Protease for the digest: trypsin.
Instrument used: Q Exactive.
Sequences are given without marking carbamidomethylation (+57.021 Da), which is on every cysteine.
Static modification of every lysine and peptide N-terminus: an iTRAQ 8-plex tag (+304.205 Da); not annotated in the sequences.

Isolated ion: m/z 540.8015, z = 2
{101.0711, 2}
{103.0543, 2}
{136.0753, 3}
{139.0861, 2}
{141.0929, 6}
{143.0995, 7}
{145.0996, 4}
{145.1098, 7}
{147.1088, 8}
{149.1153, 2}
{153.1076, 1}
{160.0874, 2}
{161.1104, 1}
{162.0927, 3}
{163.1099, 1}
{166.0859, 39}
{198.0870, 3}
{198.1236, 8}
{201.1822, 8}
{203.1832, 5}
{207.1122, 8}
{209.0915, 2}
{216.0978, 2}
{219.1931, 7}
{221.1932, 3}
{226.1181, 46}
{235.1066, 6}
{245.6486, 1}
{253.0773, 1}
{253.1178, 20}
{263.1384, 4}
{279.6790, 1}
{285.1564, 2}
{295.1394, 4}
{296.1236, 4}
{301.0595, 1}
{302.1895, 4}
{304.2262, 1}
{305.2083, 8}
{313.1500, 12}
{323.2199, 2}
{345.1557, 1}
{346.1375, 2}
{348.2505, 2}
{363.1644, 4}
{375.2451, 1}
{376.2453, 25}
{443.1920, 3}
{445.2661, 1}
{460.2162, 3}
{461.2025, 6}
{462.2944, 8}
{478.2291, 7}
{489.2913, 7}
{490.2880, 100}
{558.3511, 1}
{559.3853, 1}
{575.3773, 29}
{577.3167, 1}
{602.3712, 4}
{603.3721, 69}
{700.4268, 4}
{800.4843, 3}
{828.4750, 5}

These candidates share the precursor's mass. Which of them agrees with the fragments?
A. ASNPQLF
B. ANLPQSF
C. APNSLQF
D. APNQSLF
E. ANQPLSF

It is B, ANLPQSF.

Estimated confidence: near certain
Peak identities:
* 101.0711 = immonium Q
* 166.0859 = y1
* 198.0870 = int QS-H2O
* 198.1236 = int PQ-CO
* 216.0978 = int QS
* 226.1181 = int PQ
* 235.1066 = y2-H2O
* 253.1178 = y2
* 295.1394 = int PQS-H2O
* 305.2083 = tag ion
* 313.1500 = int PQS
* 348.2505 = a1
* 363.1644 = y3-H2O
* 376.2453 = b1
* 460.2162 = y4-H2O
* 461.2025 = y4-NH3
* 462.2944 = a2
* 478.2291 = y4
* 490.2880 = b2
* 575.3773 = a3
* 603.3721 = b3
* 700.4268 = b4
* 800.4843 = a5
* 828.4750 = b5